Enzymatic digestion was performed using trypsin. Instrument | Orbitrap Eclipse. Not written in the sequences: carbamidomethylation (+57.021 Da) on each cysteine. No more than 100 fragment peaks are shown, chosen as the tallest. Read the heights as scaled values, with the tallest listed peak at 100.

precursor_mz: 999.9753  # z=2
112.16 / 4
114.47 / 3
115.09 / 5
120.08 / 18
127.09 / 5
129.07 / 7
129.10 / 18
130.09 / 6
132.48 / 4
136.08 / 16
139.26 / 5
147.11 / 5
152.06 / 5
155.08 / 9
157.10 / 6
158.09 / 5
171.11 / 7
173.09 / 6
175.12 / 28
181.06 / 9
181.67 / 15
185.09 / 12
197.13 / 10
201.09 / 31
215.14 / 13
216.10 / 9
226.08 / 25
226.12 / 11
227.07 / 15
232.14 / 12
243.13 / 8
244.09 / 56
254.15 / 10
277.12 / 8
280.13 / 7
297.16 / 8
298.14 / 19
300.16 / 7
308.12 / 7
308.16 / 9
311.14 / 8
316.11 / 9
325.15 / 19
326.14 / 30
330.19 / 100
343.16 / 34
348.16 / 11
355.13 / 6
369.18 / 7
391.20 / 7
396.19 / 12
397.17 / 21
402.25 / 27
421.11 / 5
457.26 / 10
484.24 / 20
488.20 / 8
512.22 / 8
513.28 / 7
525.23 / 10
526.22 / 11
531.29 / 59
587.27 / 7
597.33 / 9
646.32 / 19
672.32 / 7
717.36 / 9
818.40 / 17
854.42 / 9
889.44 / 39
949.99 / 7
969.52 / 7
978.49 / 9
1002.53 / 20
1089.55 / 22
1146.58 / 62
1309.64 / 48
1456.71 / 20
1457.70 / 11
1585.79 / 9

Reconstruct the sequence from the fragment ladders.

With a charge of 2+, the precursor at m/z 999.9753 amounts to 1997.936 Da as a neutral molecule.

Series: y; read from: C-terminus; start: water plus a proton (19.018):
y1 175.12: +156.10 = R
y2 232.14: +57.02 = G
y4 402.25: +170.11 = a gap, perhaps A + V, or G + L/I
y5 531.29: +129.04 = E
y6 646.32: +115.03 = D
y7 717.36: +71.04 = A
y8 818.40: +101.04 = T
y9 889.44: +71.04 = A
y10 1002.53: +113.09 = L/I
y11 1089.55: +87.02 = S
y12 1146.58: +57.03 = G
y13 1309.64: +163.06 = Y
y14 1456.71: +147.07 = F
Gap between the last y ion and the whole peptide (MH+): 542.23 = a gap, not read here

b series, N-terminal end first, starting from the mass of a proton (1.007):
b2 244.09: +243.08 = a gap, perhaps D + Q, or E + N, or G + W
b3 343.16: +99.07 = V

Given the precursor mass, the b ion at 343.16 and the y ion at 1456.71 break bonds that are 200.08 apart: a gap, perhaps A + E

The steps fix <gap 243.08>V<gap 200.08>FYGSLATADE<gap 170.11>GR, where a mass stands for residues that they leave open. L = Leu or Ile.

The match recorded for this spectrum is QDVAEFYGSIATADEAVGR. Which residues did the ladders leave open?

243.08 = QD (calculated 243.086)
200.08 = AE (calculated 200.080)
170.11 = AV (calculated 170.106)
The whole peptide comes to 1997.933 Da, against 1997.936 measured.

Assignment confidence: 99%
Explained peaks:
m/z 120.08: imm F
m/z 129.10: int(VG-CO)
m/z 136.08: imm Y
m/z 155.08: int(AT-H2O)
m/z 157.10: int(VG)
m/z 158.09: y1-NH3
m/z 171.11: int(VA)
m/z 173.09: int(AT)
m/z 175.12: y1
m/z 201.09: int(AE)
m/z 216.10: a2
m/z 226.08: b2-H2O
m/z 227.07: b2-NH3
m/z 232.14: y2
m/z 244.09: b2
m/z 277.12: int(EF)
m/z 300.16: int(VAE)
m/z 308.12: int(YGS)
m/z 311.14: int(FY)
m/z 316.11: int(ADE)
m/z 325.15: b3-H2O
m/z 326.14: b3-NH3
m/z 343.16: b3
m/z 348.16: int(AEF)
m/z 396.19: b4-H2O
m/z 397.17: b4-NH3
m/z 402.25: y4
m/z 513.28: y5-H2O
m/z 525.23: b5-H2O
m/z 526.22: b5-NH3
m/z 531.29: y5
m/z 646.32: y6
m/z 717.36: y7
m/z 818.40: y8
m/z 889.44: y9
m/z 1002.53: y10
m/z 1089.55: y11
m/z 1146.58: y12
m/z 1309.64: y13
m/z 1456.71: y14